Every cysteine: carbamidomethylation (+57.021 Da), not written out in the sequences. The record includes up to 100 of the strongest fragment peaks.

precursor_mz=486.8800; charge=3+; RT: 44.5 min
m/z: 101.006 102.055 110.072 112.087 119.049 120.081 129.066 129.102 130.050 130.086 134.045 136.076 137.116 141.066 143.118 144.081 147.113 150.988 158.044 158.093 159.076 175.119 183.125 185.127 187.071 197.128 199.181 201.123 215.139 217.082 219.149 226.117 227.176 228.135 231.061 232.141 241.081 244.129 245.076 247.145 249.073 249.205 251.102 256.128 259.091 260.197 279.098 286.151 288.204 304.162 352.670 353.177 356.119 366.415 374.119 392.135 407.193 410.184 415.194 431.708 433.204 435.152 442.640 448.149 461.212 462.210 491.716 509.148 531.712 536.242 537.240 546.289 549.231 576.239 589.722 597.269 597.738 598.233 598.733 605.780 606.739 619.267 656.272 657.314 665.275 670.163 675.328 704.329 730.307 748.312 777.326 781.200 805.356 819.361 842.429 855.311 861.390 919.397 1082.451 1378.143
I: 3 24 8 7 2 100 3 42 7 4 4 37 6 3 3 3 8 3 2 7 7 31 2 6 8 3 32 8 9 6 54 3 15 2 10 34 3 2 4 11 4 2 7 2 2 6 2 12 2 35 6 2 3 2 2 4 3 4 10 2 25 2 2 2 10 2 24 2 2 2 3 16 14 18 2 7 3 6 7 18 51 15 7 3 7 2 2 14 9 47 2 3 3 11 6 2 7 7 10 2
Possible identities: {"FVN[Deamidated]DYDKDNDGR": "85%"}
Formula: C61H87N17O25; Intensity explained: 48%; Backbone bonds with an ion: 10 of 11; From protein: Reticulocalbin-2 (RCN2, Q14257); Neutral mass: 1457.618 Da; Stretches of unproven order: N9-D10
Peaks accounted for: 120.081 imm(F), 219.149 a2, 606.739 y10++, 136.076 imm(Y), 232.141 y2, 175.119 y1, 491.716 y8++, 576.239 y5, 704.329 y6, 549.231 y9++, 247.145 b2, 819.361 y7, 461.212 y4, 231.061 internal-N[Deamidated]D, 656.272 y11++, 112.087 imm(R-NH3), 251.102 internal-DY-CO, 158.093 y1-NH3, 598.733 y10-NH3++ isotope, 598.233 y10-NH3++, 352.670 y6++, 410.184 y7++, 407.193 internal-YDK, 597.738 y10-H2O++, 244.129 internal-DK, 279.098 internal-DY, 509.148 internal-N[Deamidated]DYD

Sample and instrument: Sample source (organism): Homo sapiens. Proteome characterization of gland-confined prostate tumours and adjacent non-malignant prostate tissue from formalin-fixed paraffin-embedded radical prostatectomy specimens. Each sample was quantified against a spiked-in Super-SILAC standard and fractionated by strong anion exchange; this part holds five samples of six fractions each. Sample conditions: material: prostate tissue, formalin-fixed paraffin-embedded; method: Super-SILAC spike-in standard, SAX fractionation, Q Exactive; extract: whole cell protein extract, FASP digest. The proteins were cleaved with trypsin. Acquired with HCD fragmentation.